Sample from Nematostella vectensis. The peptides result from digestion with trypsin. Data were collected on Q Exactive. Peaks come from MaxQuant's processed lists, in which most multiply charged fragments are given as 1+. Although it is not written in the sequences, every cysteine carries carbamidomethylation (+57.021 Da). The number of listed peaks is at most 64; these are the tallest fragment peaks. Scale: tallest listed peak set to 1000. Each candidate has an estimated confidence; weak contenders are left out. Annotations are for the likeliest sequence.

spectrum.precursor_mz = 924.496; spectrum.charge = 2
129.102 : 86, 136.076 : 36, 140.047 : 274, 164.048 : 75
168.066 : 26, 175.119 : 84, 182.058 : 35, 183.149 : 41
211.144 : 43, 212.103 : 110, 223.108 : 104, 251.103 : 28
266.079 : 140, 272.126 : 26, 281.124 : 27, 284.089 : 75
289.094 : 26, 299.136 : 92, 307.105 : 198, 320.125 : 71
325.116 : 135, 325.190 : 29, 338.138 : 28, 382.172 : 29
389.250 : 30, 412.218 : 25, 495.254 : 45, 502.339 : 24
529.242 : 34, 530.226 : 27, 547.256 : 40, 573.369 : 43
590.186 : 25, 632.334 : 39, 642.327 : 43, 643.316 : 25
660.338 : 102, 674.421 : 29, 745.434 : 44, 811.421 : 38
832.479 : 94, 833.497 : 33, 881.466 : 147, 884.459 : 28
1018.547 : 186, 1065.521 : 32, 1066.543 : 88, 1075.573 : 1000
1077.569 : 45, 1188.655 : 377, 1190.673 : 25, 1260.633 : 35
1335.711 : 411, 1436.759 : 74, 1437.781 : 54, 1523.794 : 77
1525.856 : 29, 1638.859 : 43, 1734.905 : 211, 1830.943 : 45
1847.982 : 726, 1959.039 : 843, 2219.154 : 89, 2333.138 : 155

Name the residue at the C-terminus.
That is arginine (R).

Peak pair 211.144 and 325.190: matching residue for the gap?
Spacing 114.046 -> asparagine (N), residue mass 114.043.

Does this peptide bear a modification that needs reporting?
None to report.

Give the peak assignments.
175.119 -> y1 +R, 389.250 -> y3 +TL, 502.339 -> y4 +L, 573.369 -> y5 +A, 674.421 -> y6 +T, 832.479 -> y8 +SA, 1018.547 -> y10 +GE, 1075.573 -> y11 +G, 1188.655 -> y12 +I, 1335.711 -> y13 +F, 1436.759 -> y14 +T, 1523.794 -> y15 +S, 1734.905 -> y17 +PN, 211.144 -> b2 +LP, 325.190 -> b3 +N, 412.218 -> b4 +S, 660.338 -> b6 +TF, 495.254 -> b5-18, 642.327 -> b6-18, 643.316 -> b6-17, 183.149 -> a2, 632.334 -> a6, 1847.982 -> parent, 212.103 -> int(PN), 281.124 -> int(PNS-18), 299.136 -> int(PNS)

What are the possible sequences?
LPNSTFIGGESATALTLR
Match confidence: secure

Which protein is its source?
2-oxoglutarate dehydrogenase complex component E1 (NEMVEDRAFT_v1g189628, A7SGK7), residues 121 to 138.

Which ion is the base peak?
m/z 1075.573 is y11: the last 11 residues (GGESATALTLR), charge 1+.